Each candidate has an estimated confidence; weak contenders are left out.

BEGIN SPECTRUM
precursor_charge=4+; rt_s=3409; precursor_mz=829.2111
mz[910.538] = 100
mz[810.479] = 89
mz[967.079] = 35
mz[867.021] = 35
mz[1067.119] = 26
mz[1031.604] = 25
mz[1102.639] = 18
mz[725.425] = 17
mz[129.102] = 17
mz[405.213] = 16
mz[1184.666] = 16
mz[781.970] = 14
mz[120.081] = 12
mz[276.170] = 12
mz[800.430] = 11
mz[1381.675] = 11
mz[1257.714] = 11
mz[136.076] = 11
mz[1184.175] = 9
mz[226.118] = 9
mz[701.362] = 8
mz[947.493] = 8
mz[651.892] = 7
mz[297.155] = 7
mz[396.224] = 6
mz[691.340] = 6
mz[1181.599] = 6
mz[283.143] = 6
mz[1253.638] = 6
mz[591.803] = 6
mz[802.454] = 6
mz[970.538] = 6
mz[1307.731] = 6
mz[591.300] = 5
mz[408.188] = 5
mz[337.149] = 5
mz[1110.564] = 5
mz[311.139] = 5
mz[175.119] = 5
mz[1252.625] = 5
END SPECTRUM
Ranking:
#1 FKEPQAVFYAAEISIGLFFLHKRGIIYR: 98%
Modifications: none; Molecular formula: C161H241N39O37; Theoretical neutral mass: 3312.8176 Da; Explained intensity: 94%; Cleavages seen: 16 of 27; Measured neutral mass: 3312.815 Da; Stretches of unproven order: F1-K2, P4-A6, F19-Y27
What each peak is:
120.081: imm(F)
136.076: imm(Y)
175.119: y1
226.118: internal PQ
276.170: b2
283.143: internal FY-28
297.155: internal PQA
311.139: internal FY
396.224: internal PQAV
405.213: b3
591.300: b10^2+
591.803: b10^2+ M+1
651.892: y10^2+
691.340: b12^2+
701.362: b6
725.425: y11^2+
781.970: y12^2+
800.430: b7
810.479: y13^2+
867.021: y14^2+
910.538: y15^2+
947.493: b8
967.079: y16^2+
970.538: y25^3+
1031.604: y17^2+
1067.119: y18^2+
1102.639: y19^2+
1110.564: b9
1181.599: b10
1184.175: y20^2+
1184.666: y20^2+ M+1
1252.625: b11
1253.638: b11 M+1
1257.714: y21^2+
1381.675: b12

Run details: The sample was sourced from Homo sapiens. The protease here was trypsin. These are HCD spectra.